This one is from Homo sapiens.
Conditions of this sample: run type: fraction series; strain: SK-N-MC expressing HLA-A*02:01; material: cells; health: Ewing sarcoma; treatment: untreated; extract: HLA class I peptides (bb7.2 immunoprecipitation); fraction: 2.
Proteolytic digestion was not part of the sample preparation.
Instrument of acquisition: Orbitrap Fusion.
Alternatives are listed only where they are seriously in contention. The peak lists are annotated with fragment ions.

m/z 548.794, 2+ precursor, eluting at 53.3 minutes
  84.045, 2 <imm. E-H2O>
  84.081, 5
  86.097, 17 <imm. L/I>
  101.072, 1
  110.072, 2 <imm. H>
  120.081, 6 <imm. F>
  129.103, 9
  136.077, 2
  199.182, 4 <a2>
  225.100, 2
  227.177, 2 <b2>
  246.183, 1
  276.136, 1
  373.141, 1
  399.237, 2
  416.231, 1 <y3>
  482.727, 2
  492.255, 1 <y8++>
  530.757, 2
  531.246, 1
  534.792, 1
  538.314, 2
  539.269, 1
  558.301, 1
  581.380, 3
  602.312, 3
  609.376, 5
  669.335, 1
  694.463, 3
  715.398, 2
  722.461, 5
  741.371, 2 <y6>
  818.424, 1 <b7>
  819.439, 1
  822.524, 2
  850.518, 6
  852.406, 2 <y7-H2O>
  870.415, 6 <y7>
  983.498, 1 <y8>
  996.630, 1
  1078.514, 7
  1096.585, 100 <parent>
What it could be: {"LLETHSHFL": "confident"}
Monoisotopic mass: 1095.5713 Da | Bond coverage: 5 of 8 | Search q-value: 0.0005 | From protein: Rho guanine nucleotide exchange factor 18 (ARHGEF18, Q6ZSZ5) | Protein positions: 498-506 | Protein's organism: Homo sapiens